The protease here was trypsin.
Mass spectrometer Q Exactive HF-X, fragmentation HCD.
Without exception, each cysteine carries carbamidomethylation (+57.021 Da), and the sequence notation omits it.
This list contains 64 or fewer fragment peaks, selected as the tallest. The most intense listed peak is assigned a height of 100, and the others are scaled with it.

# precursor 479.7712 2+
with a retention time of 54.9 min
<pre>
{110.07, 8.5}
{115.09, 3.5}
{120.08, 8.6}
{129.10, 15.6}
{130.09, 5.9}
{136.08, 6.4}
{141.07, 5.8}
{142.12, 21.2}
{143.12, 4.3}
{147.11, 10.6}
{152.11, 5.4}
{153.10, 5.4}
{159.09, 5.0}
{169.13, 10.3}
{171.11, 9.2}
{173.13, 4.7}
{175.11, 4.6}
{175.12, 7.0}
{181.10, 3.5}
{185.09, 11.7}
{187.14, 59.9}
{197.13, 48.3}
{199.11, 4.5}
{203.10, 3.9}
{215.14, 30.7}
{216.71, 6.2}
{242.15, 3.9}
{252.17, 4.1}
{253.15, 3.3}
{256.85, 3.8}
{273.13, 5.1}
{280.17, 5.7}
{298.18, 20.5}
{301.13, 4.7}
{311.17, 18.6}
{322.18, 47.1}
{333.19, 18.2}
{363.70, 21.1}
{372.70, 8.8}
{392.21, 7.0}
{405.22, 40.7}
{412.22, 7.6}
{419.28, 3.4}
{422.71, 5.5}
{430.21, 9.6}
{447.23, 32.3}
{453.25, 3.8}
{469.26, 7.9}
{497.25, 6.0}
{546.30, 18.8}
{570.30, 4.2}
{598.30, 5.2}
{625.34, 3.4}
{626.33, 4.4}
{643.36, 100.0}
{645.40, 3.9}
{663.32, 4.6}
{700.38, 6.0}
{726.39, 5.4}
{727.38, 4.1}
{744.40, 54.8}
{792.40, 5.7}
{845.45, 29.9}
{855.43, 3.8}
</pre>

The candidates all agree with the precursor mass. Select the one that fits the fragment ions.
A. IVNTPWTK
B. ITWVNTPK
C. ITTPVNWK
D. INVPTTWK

Answer: C (ITTPVNWK). In terms of matched b and y ions, the counts are 2 for A, 5 for B, 10 for C and 3 for D.

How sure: 99%
Labelled peaks:
129.10 → y1-H2O
130.09 → y1-NH3
147.11 → y1
159.09 → immonium W
171.11 → internal TP-CO
175.11 → internal TT-CO
181.10 → internal TP-H2O
185.09 → internal TT-H2O
187.14 → a2
197.13 → b2-H2O
199.11 → internal TP
203.10 → internal TT
215.14 → b2
273.13 → internal NW-CO
298.18 → b3-H2O
301.13 → internal NW
311.17 → internal PVN
322.18 → y5++
333.19 → y2
363.70 → y6-H2O++
372.70 → y6++
412.22 → internal TPVN
430.21 → y3-NH3
447.23 → y3
497.25 → internal PVNW
546.30 → y4
626.33 → y5-NH3
643.36 → y5
726.39 → y6-H2O
727.38 → y6-NH3
744.40 → y6
845.45 → y7